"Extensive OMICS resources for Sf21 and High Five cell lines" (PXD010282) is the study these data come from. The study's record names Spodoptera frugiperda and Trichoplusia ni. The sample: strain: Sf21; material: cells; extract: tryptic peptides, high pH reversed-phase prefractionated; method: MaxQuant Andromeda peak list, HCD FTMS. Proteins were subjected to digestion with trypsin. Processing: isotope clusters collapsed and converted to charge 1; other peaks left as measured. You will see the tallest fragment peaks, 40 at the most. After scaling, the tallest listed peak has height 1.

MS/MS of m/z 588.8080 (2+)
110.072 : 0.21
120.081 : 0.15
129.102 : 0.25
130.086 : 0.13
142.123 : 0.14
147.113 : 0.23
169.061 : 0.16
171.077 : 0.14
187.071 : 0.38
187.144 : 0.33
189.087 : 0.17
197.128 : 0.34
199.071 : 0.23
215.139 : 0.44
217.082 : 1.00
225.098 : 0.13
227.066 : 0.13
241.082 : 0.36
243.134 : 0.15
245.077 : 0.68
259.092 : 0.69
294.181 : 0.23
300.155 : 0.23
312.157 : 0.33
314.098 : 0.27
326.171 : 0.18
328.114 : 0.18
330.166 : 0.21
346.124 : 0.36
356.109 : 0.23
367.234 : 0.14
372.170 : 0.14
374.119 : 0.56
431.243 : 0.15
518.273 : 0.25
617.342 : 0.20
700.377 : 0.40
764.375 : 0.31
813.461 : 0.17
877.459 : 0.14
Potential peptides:
1. EGLIM(ox)VSHFK	very strong, 99%
Mass error: +0.5 ppm
Intensity explained: 32%
Bond coverage: 8 of 9
Precursor neutral mass: 1175.601 Da
Residues the ladder does not order: E1-G2
Explained peaks:
y1	147.113
y2	294.181
y3	431.243
y4	518.273
y5	617.342
y6	764.375
y7	877.459
b2	187.071
b3	300.155
y1-H2O	129.102
y1-NH3	130.086
y6-CH4SO	700.377
y7-CH4SO	813.461
b2-H2O	169.061
immonium H	110.072
immonium F	120.081